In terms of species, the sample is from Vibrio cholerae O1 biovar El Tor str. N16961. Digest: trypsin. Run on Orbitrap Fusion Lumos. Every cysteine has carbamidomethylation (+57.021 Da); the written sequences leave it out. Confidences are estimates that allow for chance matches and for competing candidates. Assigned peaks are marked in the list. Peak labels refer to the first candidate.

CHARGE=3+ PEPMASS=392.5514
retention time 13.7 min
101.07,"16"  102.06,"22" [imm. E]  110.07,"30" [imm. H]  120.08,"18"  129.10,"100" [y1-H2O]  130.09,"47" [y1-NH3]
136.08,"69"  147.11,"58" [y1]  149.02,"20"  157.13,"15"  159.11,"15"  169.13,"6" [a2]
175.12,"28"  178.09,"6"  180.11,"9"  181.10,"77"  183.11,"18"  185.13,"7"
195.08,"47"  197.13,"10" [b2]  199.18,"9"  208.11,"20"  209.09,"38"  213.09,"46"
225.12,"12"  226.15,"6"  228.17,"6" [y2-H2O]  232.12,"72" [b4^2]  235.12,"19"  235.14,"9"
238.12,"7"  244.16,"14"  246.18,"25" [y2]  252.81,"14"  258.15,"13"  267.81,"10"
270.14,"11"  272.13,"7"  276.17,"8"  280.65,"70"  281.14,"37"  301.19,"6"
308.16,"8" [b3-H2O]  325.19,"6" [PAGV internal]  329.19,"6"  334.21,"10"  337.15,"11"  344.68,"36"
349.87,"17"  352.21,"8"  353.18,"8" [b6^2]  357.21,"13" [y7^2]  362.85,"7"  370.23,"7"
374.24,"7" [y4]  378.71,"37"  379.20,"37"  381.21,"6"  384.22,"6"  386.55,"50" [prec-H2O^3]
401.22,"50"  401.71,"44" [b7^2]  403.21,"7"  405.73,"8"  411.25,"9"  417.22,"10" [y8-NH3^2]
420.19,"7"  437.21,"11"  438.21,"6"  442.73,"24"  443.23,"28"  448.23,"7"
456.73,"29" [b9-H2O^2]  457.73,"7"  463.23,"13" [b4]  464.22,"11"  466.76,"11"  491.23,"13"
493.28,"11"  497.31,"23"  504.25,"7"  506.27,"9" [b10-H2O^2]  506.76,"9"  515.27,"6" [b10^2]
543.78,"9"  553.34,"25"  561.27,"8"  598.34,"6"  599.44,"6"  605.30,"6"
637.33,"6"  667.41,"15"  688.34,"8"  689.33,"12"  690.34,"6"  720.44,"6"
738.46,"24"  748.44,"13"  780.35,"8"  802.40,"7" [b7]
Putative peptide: PVEHELPAGVK 95%
Modifications: none; Molecular formula: C53H86N14O16; Calculated monoisotopic mass: 1174.6346 Da; Cleavages seen: 6 of 10; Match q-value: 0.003; From protein: Large ribosomal subunit protein uL6 (rplF, Q9KNZ9); Protein positions: 112-122